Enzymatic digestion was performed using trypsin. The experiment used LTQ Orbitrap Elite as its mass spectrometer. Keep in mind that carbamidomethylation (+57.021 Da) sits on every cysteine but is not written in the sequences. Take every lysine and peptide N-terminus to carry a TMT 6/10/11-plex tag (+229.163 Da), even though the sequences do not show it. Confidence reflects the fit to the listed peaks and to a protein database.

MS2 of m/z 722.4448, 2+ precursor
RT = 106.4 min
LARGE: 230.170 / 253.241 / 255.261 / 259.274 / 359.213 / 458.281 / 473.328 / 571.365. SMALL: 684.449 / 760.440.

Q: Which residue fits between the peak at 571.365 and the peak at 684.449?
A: With a residue mass of 113.084, leucine or isoleucine (L/I) matches the gap of 113.084.

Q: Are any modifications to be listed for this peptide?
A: No modifications to list.

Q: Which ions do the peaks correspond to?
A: {"tag ion": 230.170, "b1+": 359.213, "b2+": 458.281, "y2+": 473.328, "b3+": 571.365, "b4+": 684.449, "y5+": 760.440}

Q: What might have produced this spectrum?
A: EVIISEAPK
Probability correct: 0.99